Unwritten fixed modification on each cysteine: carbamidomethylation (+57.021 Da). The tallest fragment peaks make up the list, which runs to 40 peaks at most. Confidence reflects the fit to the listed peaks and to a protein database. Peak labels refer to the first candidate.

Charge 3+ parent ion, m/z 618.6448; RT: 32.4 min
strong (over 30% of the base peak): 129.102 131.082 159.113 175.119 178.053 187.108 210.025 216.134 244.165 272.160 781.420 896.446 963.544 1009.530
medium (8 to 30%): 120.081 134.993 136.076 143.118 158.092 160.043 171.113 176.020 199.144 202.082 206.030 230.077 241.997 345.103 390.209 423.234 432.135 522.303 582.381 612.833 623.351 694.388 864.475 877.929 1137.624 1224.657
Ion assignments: 120.081 = immonium F; 158.092 = y_1-NH3; 159.113 = a_2; 175.119 = y_1; 187.108 = b_2; 272.160 = int. ATV; 345.103 = int. NDD; 423.234 = y_3; 432.135 = int. SNDD; 522.303 = y_4; 612.833 = y_11++; 623.351 = y_5; 694.388 = y_6; 781.420 = y_7; 877.929 = y_16++; 896.446 = y_8; 1009.530 = y_9; 1137.624 = y_10; 1224.657 = y_11
Peptide matches:
1. VSNDDVSKIDSATVTFR (prob. 99%)
PTMs: none
Molecular formula: C78H128N22O30
Calculated monoisotopic mass: 1852.9167 Da
Error: -2.2 ppm
Share of listed intensity explained: 44%
Bonds covered: 12 of 16

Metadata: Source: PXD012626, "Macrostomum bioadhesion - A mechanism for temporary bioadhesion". Sample organism: Macrostomum lignano. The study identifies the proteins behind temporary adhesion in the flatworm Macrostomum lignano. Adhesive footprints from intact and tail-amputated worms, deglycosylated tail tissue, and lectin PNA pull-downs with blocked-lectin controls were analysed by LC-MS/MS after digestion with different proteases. Sample details: strain: DV1; material: adhesive footprints. Proteolysis was carried out with trypsin. Mass spectrometer: Q Exactive. Fragmentation method: HCD.